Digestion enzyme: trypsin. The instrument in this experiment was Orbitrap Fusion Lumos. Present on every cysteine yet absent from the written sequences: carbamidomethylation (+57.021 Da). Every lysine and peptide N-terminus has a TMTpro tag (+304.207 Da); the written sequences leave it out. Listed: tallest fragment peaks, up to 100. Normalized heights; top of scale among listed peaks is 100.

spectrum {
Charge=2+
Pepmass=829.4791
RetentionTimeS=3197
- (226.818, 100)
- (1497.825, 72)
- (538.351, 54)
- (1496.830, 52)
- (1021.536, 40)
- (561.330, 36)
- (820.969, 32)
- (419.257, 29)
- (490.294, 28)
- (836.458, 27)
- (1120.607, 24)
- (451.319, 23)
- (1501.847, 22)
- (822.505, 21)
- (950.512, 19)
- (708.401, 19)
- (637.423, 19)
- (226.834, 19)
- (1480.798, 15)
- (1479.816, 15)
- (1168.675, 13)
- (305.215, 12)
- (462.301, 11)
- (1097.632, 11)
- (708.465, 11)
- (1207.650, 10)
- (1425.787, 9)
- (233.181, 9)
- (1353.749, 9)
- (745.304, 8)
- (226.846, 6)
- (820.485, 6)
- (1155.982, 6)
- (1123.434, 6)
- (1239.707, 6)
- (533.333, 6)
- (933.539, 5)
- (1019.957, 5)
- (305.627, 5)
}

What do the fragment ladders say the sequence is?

Precursor (2+) at m/z 829.4791: neutral mass 1656.944 Da.

y ions, from the C-terminus, starting at water plus a proton (19.018):
y1 451.319: +432.301 = K(+304.21)
y2 538.351: +87.032 = S
y3 637.423: +99.072 = V
y4 708.465: +71.042 = A
y5 822.505: +114.040 = N
y7 1097.632: +275.127 = a gap that could be F + Q
y8 1168.675: +71.043 = A
y9 1239.707: +71.032 = A
Remaining mass between the last y ion and MH+: 418.24 = N with the terminal +304.21

The b series goes from the N-terminus, and its starting value is a proton (1.007):
b1 419.257: +418.250 = N with the terminal +304.21
b2 490.294: +71.037 = A
b3 561.330: +71.036 = A
b4 708.401: +147.071 = F
b5 836.458: +128.057 = Q
b6 950.512: +114.054 = N
b7 1021.536: +71.024 = A
b8 1120.607: +99.071 = V
b9 1207.650: +87.043 = S
What is left from the last b ion to MH+ less water: 432.29 = K(+304.21)

matched_peptide = NAAFQNAVSK; calculated_mass = 1656.944 Da.

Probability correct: 99%
Assigned peaks: intact tag at 305.215 | b1 at 419.257 | y1 at 451.319 | a2 at 462.301 | b2 at 490.294 | a3 at 533.333 | y2 at 538.351 | b3 at 561.330 | y3 at 637.423 | b4 at 708.401 | y4 at 708.465 | parent-H2O++ at 820.485 | parent-NH3++ at 820.969 | y5 at 822.505 | b5 at 836.458 | y6-NH3 at 933.539 | b6 at 950.512 | b7 at 1021.536 | y7 at 1097.632 | b8 at 1120.607 | y8 at 1168.675 | b9 at 1207.650 | y9 at 1239.707